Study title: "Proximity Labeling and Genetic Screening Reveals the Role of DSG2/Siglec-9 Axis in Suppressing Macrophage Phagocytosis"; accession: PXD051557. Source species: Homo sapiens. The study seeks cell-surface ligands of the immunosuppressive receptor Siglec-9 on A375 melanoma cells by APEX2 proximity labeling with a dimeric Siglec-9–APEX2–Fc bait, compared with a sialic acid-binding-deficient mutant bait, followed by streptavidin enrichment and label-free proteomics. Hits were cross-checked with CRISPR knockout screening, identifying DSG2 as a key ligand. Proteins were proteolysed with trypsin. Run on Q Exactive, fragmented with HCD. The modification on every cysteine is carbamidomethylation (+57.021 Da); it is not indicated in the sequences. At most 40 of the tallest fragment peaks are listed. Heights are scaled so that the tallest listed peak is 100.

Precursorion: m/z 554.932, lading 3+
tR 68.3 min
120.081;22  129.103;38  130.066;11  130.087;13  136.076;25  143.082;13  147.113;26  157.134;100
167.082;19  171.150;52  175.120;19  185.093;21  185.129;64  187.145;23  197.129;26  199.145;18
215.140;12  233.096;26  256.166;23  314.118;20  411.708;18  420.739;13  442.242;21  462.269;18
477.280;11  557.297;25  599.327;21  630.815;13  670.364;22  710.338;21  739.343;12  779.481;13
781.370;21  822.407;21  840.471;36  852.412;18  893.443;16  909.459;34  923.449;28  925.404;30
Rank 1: EMAAM[Oxidation]CLGLAHSLSR
How sure: 99%
Modifications: oxidation on M5
Molecular formula: C67H115N21O22S3
Monoisotopic mass: 1661.7688 Da
Matched intensity: 23%
Cleavages seen: 8 of 14
Organism: Homo sapiens
Order not shown by the fragments: E1-A4, G8-L9, S12-S14
Ion assignments: 175.120 (y1), 462.269 (y4), 599.327 (y5), 670.364 (y6), 840.471 (y8), 420.739 (y8++), 477.280 (y9++), 557.297 (y10++), 630.815 (y11++), 314.118 (b3-H2O), 233.096 (a2)